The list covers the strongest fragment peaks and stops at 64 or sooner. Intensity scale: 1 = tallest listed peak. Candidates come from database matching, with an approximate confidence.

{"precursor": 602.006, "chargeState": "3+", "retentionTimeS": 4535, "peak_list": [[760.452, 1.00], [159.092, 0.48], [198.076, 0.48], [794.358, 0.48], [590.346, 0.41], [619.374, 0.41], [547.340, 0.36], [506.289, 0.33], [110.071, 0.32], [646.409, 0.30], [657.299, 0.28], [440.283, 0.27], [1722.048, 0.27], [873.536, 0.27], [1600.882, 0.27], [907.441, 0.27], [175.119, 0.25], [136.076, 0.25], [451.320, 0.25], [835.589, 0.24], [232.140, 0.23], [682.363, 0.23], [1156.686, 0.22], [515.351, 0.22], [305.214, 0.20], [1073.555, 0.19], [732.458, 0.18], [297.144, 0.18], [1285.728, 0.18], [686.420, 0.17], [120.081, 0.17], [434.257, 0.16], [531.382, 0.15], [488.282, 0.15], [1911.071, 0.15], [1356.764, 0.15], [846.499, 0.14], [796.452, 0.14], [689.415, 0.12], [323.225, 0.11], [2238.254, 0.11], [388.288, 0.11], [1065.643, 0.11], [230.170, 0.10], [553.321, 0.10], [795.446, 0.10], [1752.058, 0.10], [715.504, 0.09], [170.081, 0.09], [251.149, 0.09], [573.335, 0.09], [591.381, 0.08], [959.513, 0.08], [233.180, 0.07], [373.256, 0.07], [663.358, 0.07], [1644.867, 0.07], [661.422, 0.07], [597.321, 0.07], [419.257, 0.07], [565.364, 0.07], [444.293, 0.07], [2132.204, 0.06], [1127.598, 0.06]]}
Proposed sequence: [TMTpro]-NSLINYLEQIHR (99%)
Modified residues: a TMTpro tag on the N-terminus | Chemical formula: C74[13C]7H131N21[15N]2O23 | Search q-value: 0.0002 | Protein: Carboxypeptidase E (Cpe, P15087) | Location: 363-374 | Protein's organism: Rattus norvegicus | Measured neutral mass: 1802.996 Da
Annotation: y1 175.119, y4 553.321, y5 682.363, y6 795.446, b1 419.257, b2 506.289, b3 619.374, b4 732.458, b5 846.499, b2-H2O 488.282, a3 591.381, Imm-H 110.071, Imm-Y 136.076, tag ion 305.214

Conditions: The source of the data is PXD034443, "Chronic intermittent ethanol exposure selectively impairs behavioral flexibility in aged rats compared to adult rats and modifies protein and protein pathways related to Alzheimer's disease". The origin of the sample is Rattus norvegicus. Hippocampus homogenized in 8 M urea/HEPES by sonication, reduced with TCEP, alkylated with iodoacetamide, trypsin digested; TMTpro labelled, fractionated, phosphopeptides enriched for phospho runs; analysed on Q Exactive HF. The sample: material: hippocampus; time: aged (70 weeks old at start); tmt mix: ethanol gavage and water gavage rats; fraction: 11. Digestion: trypsin. MS/MS acquired on Q Exactive HF.